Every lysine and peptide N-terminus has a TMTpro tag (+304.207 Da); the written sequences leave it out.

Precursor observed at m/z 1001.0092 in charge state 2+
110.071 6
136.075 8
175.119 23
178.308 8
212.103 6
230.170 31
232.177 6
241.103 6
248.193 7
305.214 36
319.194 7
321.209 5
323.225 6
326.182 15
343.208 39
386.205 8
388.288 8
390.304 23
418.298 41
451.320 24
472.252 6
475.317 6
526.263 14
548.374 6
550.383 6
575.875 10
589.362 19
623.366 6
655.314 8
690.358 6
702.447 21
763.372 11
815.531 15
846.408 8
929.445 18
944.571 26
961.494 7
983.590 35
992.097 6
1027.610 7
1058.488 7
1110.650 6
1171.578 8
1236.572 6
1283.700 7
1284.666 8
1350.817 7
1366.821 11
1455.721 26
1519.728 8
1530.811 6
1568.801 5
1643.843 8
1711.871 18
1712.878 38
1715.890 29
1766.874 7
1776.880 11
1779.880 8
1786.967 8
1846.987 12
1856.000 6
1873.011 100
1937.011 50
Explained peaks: 175.119 -> y1, 343.208 -> y3, 472.252 -> y4, 763.372 -> y6, 418.298 -> b1, 475.317 -> b2, 589.362 -> b3, 702.447 -> b4, 815.531 -> b5, 944.571 -> b6, 326.182 -> y3-17, 846.408 -> y7-64, 1519.728 -> y13-64, 1027.610 -> b7-64, 390.304 -> a1, 136.075 -> imm Y, 305.214 -> whole tag
Proposed sequence: LGNLLEM(ox)M(ox)YQEPAR
Confidence: confident, 99%
Precursor mass error: +0.3 ppm
Share of listed intensity explained: 33%
Protein match: Deoxyguanosine kinase, mitochondrial (Dguok, Q9QX60)
Location: 92-105
Species: Mus musculus

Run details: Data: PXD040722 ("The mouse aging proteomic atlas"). In terms of species, the sample is from Mus musculus. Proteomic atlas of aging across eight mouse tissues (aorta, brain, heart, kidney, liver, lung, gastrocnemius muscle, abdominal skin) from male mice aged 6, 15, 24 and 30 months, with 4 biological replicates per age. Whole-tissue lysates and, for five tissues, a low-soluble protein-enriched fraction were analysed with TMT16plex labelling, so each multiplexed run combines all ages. Sample conditions: strain: C57BL/6J; genotype: wild type; mixed in run: ages 6, 15, 24 and 30 months. The proteins had been digested by trypsin. The mass spectrometer used for acquisition was Orbitrap Fusion Lumos.